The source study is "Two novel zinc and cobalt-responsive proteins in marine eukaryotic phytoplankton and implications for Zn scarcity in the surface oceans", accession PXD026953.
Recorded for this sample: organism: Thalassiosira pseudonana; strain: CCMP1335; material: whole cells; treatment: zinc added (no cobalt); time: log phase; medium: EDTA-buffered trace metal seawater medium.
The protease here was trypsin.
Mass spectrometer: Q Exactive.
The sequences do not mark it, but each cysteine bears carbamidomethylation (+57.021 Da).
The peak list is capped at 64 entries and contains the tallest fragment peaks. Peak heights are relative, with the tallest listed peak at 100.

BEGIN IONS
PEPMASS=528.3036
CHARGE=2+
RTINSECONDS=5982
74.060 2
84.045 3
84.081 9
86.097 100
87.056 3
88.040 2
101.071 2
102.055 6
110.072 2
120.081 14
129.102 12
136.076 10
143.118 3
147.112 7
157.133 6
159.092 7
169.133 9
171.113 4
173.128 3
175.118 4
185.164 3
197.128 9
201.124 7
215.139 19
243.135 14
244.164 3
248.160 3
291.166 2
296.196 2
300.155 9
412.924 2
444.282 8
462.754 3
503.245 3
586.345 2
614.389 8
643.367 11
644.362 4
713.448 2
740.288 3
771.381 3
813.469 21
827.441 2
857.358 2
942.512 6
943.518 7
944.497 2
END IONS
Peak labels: 84.045 Imm-E-H2O, 84.081 Imm-K-NH3, 86.097 Imm-L/I, 102.055 Imm-E, 129.102 y1-H2O, 143.118 int. GL-CO, 147.112 y1, 159.092 Imm-W, 171.113 int. GL, 215.139 a2, 243.135 b2, 244.164 y2, 300.155 b3, 462.754 y8-H2O++, 586.345 y4, 643.367 y5, 813.469 y7, 942.512 y8, 943.518 y8 isotope
Best candidate: IEGLGWRPK
Conf.: 0.99
Chemical formula: C49H78N14O12
Calculated mass: 1054.5924 Da
Explained intensity: 67%
Bonds covered: 7 of 8
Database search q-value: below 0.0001
Residues whose order the peaks leave open: W6-R7